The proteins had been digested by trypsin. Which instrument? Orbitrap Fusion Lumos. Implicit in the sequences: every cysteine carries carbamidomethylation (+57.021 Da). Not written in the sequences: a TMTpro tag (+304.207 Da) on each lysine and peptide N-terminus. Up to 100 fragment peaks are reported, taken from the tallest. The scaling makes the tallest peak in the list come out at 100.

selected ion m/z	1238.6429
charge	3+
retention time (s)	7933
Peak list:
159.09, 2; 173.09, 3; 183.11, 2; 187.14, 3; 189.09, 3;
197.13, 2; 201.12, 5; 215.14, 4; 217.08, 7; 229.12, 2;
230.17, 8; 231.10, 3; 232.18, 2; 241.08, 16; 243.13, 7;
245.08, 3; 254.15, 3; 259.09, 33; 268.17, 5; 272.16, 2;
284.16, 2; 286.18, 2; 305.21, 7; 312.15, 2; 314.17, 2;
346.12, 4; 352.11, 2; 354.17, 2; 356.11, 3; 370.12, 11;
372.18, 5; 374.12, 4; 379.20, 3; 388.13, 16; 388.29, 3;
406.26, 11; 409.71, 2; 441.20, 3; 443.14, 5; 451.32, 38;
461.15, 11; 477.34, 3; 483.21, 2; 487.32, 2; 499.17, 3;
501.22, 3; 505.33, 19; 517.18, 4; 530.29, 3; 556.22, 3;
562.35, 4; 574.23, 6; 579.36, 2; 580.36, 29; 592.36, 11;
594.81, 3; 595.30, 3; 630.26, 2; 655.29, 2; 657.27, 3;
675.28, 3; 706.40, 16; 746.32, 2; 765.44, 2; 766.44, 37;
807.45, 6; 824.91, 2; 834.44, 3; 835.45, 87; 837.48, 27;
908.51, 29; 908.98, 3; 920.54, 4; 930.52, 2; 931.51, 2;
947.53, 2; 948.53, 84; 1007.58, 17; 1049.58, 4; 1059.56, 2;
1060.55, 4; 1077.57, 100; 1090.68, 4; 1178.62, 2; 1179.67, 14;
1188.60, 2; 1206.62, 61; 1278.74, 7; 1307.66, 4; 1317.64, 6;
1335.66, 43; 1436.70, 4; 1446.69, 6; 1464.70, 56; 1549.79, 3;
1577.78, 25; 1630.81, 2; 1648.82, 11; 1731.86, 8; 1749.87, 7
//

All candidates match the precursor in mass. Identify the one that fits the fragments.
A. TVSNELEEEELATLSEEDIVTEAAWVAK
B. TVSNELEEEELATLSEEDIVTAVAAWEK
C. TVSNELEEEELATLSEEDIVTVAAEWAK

B, sequence TVSNELEEEELATLSEEDIVTAVAAWEK. b and y ion matches: 16 for A, 21 for B and 18 for C.

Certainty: high
Peak identities: 451.32 (y1 +K), 580.36 (y2 +E), 766.44 (y3 +W), 837.48 (y4 +A), 908.51 (y5 +A), 1007.58 (y6 +V), 1179.67 (y8 +TA), 1278.74 (y9 +V), 406.26 (b1 +T), 505.33 (b2 +V), 592.36 (b3 +S), 706.40 (b4 +N), 835.45 (b5 +E), 948.53 (b6 +L), 1077.57 (b7 +E), 1206.62 (b8 +E), 1335.66 (b9 +E), 1464.70 (b10 +E), 1577.78 (b11 +L), 1648.82 (b12 +A), 1749.87 (b13 +T), 562.35 (y2-H2O), 487.32 (b2-H2O), 930.52 (b6-H2O), 931.51 (b6-NH3), 1059.56 (b7-H2O), 1060.55 (b7-NH3), 1188.60 (b8-H2O), 1317.64 (b9-H2O), 1446.69 (b10-H2O), 1630.81 (b12-H2O), 1731.86 (b13-H2O), 477.34 (a2), 807.45 (a5), 920.54 (a6), 1049.58 (a7), 1178.62 (a8), 1307.66 (a9), 1436.70 (a10), 1549.79 (a11), 173.09 (internal AT), 183.11 (internal LS-H2O), 187.14 (internal TL-CO), 189.09 (internal SE-CO), 197.13 (internal TL-H2O), 201.12 (internal LS), 215.14 (internal TL), 217.08 (internal SE), 229.12 (internal DI), 231.10 (internal EE-CO), 241.08 (internal EE-H2O), 243.13 (internal EL), 245.08 (internal ED), 254.15 (internal VTA-H2O), 259.09 (internal EE), 268.17 (internal LAT-H2O), 272.16 (internal VTA), 286.18 (internal LAT), 346.12 (internal SEE), 354.17 (internal ELE-H2O), 356.11 (internal EED-H2O), 370.12 (internal EEE-H2O), 372.18 (internal ELE), 374.12 (internal EED), 388.13 (internal EEE), 461.15 (internal SEED), 501.22 (internal ELEE), 517.18 (internal EEEE), 159.09 (immonium W), 305.21 (cleaved tag)